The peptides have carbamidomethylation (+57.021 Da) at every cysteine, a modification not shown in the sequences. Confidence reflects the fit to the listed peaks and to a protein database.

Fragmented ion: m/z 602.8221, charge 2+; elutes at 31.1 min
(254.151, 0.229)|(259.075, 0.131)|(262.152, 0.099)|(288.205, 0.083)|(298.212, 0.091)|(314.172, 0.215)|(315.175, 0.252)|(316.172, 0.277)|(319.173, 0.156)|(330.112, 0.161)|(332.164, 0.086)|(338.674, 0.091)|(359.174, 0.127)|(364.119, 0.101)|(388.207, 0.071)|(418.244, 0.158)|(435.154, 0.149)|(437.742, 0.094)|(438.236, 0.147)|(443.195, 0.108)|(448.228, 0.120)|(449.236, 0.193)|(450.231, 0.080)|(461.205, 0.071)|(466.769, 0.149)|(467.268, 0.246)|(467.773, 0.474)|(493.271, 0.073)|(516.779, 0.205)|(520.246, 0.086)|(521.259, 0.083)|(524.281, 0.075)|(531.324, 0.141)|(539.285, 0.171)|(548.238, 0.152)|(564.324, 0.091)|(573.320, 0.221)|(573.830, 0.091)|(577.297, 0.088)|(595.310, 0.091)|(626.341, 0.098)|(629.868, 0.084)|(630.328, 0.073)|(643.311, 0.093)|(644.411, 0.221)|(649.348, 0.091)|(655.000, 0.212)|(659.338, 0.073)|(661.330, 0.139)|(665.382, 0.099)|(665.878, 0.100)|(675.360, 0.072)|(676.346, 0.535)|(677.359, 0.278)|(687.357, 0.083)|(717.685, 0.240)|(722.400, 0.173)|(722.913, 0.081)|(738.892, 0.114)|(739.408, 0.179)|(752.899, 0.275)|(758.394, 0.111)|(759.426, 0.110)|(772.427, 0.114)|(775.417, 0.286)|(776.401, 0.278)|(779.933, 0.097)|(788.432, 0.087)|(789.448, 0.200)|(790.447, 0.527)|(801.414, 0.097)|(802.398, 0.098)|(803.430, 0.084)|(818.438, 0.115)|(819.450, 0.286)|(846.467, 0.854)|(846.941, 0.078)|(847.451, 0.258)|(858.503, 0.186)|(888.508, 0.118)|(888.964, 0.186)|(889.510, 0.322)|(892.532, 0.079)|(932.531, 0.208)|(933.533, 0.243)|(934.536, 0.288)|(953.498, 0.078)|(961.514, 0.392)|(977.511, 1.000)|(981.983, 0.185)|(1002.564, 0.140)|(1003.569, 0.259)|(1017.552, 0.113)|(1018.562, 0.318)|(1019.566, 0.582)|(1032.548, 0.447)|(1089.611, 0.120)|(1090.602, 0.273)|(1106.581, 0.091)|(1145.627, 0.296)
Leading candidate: NLMSDLLVSGR - 0.99
Modified residues: none | Precursor error: +1.2 ppm | Backbone bonds with an ion: 8 of 10 | Source protein: Immunity MXAN-0049 protein domain-containing protein (MXAN_0046, Q1DG94) | Species: Myxococcus xanthus | Precursor neutral mass: 1203.630 Da | Termini: one end was not made by the enzyme
Matched peaks:
319.173	y3
359.174	b3
418.244	y4
531.324	y5
644.411	y6
759.426	y7
846.467	y8
977.511	y9
1090.602	y10

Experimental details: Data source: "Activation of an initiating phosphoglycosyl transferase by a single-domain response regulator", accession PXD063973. Biological source: Myxococcus xanthus DK 1622. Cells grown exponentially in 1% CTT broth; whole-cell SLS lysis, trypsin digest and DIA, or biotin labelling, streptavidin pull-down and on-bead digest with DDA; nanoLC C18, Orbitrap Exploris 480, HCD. The sample: strain: DK1622 background; material: cells. Proteolysis: trypsin. Fragment spectra were generated by HCD and measured on Orbitrap Exploris 480.